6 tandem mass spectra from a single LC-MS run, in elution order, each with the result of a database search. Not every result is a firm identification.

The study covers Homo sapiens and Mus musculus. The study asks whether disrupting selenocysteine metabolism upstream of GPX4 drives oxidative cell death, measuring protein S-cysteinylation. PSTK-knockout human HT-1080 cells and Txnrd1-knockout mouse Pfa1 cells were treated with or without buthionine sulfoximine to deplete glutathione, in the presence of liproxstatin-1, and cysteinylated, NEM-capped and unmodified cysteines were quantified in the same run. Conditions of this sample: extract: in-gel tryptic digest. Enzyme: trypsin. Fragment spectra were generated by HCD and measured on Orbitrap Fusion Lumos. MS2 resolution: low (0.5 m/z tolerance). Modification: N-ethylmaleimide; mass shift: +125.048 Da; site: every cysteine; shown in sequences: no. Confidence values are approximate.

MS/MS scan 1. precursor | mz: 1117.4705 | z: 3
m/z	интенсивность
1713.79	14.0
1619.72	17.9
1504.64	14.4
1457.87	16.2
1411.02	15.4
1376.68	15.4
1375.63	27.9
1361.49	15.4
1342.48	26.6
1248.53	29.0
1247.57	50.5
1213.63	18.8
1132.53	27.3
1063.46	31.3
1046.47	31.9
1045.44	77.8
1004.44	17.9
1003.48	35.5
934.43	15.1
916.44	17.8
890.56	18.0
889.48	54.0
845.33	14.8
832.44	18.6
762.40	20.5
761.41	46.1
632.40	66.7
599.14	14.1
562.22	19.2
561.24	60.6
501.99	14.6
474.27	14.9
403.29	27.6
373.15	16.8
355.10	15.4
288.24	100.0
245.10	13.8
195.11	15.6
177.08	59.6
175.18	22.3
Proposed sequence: no confident match

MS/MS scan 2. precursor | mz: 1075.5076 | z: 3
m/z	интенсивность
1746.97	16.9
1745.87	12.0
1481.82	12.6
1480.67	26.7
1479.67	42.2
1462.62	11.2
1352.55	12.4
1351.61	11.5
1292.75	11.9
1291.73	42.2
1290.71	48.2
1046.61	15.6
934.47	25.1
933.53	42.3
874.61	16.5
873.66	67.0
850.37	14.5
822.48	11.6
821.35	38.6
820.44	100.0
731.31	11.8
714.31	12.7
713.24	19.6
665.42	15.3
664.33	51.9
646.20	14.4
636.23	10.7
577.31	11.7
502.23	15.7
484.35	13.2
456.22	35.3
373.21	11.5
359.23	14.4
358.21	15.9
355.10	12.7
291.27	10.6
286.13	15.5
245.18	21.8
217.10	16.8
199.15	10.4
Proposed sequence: no confident match

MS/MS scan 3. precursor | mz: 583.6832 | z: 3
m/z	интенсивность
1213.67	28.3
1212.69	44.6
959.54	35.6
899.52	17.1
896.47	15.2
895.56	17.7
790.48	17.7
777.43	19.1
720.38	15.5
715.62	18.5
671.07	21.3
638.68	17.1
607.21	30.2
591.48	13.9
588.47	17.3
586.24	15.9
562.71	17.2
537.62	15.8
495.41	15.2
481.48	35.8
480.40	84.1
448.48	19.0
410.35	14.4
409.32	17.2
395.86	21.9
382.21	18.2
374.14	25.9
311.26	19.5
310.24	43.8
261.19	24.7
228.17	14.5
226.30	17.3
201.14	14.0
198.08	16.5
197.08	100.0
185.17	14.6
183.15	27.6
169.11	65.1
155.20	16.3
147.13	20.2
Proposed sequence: [Delta:H(2)C(2)]-VAIVKPGVPM[Oxidation]EIVLNK
Estimated confidence: 0.85
PTMs: an acetaldehyde adduct on the N-terminus and oxidation on M10
Cleavages seen: 8 of 15
Residues whose order the peaks leave open: V1-A2, P6-V8, P9-V13
Marked peaks: y1 147.13 | y2 261.19 | y3 374.14 | y8 959.54 | y8^2+ 480.40 | y11 1212.69 | y11^2+ 607.21 | y12^2+ 671.07 | y13^2+ 720.38 | y14^2+ 777.43 | b2 197.08 | b3 310.24 | b4 409.32 | b8 790.48 | b8^2+ 395.86 | a2 169.11 | y11 iso1 1213.67

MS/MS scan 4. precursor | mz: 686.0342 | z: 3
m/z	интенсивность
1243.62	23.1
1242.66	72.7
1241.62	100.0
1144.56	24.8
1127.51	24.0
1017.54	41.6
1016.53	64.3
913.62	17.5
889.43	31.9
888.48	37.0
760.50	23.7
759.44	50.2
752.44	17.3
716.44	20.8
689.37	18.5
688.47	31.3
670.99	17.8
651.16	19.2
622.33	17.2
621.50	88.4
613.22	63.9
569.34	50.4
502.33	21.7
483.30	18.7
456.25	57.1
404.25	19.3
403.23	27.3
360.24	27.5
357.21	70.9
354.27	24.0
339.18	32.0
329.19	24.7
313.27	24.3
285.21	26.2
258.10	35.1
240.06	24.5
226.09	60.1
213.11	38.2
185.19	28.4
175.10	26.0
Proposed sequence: [Acetyl]-NTVVLFVPQQEAWVVER
Estimated confidence: 0.85
PTMs: acetylation on the N-terminus
Cleavages seen: 14 of 16
From protein: Stomatin-like protein 2, mitochondrial (STOML2, Q9UJZ1)
Residues whose order the peaks leave open: N1-T2, V15-E16
Marked peaks: y1 175.10 | y3 403.23 | y4 502.33 | y5 688.47 | y6 759.44 | y7 888.48 | y8 1016.53 | y9 1144.56 | y10 1241.62 | y10^2+ 621.50 | y11^2+ 670.99 | b2 258.10 | b3 357.21 | b4 456.25 | b5 569.34 | b5^2+ 285.21 | b6 716.44 | y9-NH3 1127.51 | b2-H2O 240.06 | b3-H2O 339.18 | a3 329.19 | y5 iso1 689.37 | y6 iso1 760.50 | y8 iso1 1017.54 | y10 iso1 1242.66

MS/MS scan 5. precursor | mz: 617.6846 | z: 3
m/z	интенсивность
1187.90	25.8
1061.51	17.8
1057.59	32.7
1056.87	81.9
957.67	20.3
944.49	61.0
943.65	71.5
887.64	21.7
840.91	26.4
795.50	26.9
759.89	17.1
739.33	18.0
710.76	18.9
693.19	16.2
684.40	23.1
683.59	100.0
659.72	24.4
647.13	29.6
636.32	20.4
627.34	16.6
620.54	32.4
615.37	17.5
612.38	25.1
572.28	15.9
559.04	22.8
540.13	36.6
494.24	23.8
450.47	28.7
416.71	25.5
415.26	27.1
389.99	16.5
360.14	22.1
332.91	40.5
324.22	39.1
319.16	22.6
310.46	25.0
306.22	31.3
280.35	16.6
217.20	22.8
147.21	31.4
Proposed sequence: [Acetyl]-KDGALHMIGSLAEILLK
Estimated confidence: 0.35
Marked peaks: y1 147.21 | y5 615.37 | y9 943.65 | y10 1056.87 | y11 1187.90 | y16^2+ 840.91 | b6^2+ 332.91 | b7 795.50 | b13^2+ 683.59 | y13-H2O^2+ 710.76

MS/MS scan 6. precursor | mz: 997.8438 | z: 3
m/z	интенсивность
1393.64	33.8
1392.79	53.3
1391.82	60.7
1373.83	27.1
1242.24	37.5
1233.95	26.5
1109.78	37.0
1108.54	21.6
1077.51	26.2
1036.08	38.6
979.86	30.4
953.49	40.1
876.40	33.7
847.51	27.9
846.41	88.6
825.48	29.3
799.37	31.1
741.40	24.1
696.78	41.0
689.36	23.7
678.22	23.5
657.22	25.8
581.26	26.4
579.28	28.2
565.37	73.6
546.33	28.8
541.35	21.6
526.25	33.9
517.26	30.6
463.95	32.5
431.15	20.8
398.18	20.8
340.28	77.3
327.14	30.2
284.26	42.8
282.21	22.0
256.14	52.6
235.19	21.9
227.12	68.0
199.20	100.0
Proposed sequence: ELPAHMQFQRTDFNIDAKIHAEIHK selected as M+2
Estimated confidence: 0.50
Marked peaks: y2 284.26 | y3^2+ 199.20 | y4 526.25 | y10^2+ 581.26 | y12^3+ 463.95 | y15^2+ 876.40 | b3 340.28 | y5-H2O or y15-NH3^3+ 579.28